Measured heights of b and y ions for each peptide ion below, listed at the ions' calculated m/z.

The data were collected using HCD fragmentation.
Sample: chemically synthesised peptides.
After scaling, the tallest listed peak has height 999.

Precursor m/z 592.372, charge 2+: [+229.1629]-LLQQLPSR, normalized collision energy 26
175.119 310 y1
343.254 519 b1
359.204 300 y3
456.338 290 b2
472.288 130 y4
584.397 250 b3
600.346 150 y5
712.456 400 b4
728.405 260 y6
825.540 999 b5
841.489 719 y7
1009.624 290 b7

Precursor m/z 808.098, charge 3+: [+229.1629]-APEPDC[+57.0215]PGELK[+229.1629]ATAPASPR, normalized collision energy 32
175.119 160 y1
272.172 190 y2
301.207 999 b1
359.204 60 y3
398.260 60 b2
430.241 30 y4
527.294 819 y5
564.340 80 y9(2+)
598.331 190 y6
620.882 140 y10(2+)
685.404 40 y11(2+)
699.378 200 y7
713.914 30 y12(2+)
739.382 390 b5
762.441 250 y13(2+)
770.416 290 y8
826.940 80 b11(2+)
842.456 340 y14(2+)
862.458 50 b12(2+)
899.413 140 b6
899.970 40 y15(2+)
912.982 70 b13(2+)
948.496 370 y16(2+)
1032.545 20 b16(2+)
1053.487 30 b8
1061.544 200 y18(2+)
1124.588 30 b18(2+)
1127.673 110 y9
1182.530 70 b9
1240.757 90 y10
1295.614 20 b10
1426.822 70 y12
1523.874 200 y13
1683.905 50 y14
1895.985 60 y16

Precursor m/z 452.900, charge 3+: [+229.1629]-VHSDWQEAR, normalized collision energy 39
175.119 539 y1
233.652 719 b2(2+)
246.156 500 y2
277.168 250 b3(2+)
329.239 999 b1
334.682 749 b4(2+)
345.172 10 y5(2+)
375.199 500 y3
427.722 80 b5(2+)
466.298 480 b2
491.751 40 b6(2+)
503.257 579 y4
514.731 10 y8(2+)
553.330 70 b3
556.272 60 b7(2+)
591.791 10 b8(2+)
668.357 490 b4
689.337 480 y5
804.363 140 y6
854.436 30 b5
891.396 90 y7

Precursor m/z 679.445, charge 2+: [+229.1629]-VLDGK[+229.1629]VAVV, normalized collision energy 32
217.155 10 y2
329.239 330 b1
442.323 120 b2
486.318 120 b5(2+)
535.852 350 b6(2+)
557.350 549 b3
571.371 809 b7(2+)
614.371 20 b4
620.905 999 b8(2+)
744.518 10 y5
801.540 310 y6
916.567 90 y7
1029.651 150 y8

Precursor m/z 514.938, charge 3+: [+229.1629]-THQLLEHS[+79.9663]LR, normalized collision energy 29
175.119 170 y1
234.642 40 b2(2+)
288.203 180 y2
296.634 50 y4(2+)
298.671 999 b3(2+)
331.218 30 b1
355.213 709 b4(2+)
411.755 160 b5(2+)
417.697 30 y6(2+)
455.201 30 y3
468.277 450 b2
474.239 30 y7(2+)
476.277 350 b6(2+)
544.806 40 b7(2+)
592.260 40 y4
596.335 160 b3
628.305 10 b8(2+)
709.419 70 b4
721.303 40 y5
822.503 40 b5
834.387 90 y6
947.471 30 y7
951.546 50 b6

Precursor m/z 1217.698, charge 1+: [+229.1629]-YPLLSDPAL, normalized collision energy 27
300.192 30 y3
393.234 240 b1
490.286 20 b2
603.370 110 b3
716.454 200 b4
803.486 120 b5
825.472 240 y8
918.513 999 b6
1015.566 10 b7
1086.603 60 b8